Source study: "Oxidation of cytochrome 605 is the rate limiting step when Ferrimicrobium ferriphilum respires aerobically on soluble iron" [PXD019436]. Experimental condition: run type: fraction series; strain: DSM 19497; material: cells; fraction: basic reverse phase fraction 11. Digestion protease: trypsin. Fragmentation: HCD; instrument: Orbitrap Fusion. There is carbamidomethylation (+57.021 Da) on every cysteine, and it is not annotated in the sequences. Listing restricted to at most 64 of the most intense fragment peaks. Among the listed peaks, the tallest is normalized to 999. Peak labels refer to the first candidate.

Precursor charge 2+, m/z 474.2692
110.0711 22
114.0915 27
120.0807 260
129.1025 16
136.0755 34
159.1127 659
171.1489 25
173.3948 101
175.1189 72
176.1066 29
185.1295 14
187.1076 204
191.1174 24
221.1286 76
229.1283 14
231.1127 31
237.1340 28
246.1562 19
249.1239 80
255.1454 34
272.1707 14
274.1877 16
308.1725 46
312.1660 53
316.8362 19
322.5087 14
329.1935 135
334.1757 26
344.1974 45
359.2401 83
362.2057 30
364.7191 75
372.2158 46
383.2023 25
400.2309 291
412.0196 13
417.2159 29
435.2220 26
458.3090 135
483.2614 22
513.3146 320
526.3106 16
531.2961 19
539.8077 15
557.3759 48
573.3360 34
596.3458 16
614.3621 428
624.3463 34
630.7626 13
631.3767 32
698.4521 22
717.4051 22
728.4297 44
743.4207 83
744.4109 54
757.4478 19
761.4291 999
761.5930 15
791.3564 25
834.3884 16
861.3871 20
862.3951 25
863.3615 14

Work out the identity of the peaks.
{"y1 +R": 175.1189, "y2 +P": 272.1707, "y3 +G": 329.1935, "y4 +A": 400.2309, "y5 +L": 513.3146, "y6 +T": 614.3621, "y7 +F": 761.4291, "b2 +SV": 187.1076, "b3 +F": 334.1757, "b4 +T": 435.2220, "y2-NH3": 255.1454, "y3-NH3": 312.1660, "y4-NH3": 383.2023, "y6-H2O": 596.3458, "y7-H2O": 743.4207, "y7-NH3": 744.4109, "y7-H2O 2+": 372.2158, "b4-H2O": 417.2159, "a2": 159.1127, "int(LA)": 185.1295, "int(FT-CO)": 221.1286, "int(FT-H2O)": 231.1127, "int(FT)": 249.1239, "int(FTL-H2O)": 344.1974, "int(FTL)": 362.2057, "imm. F": 120.0807}

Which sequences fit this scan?
#1 SVFTLAGPR (0.99)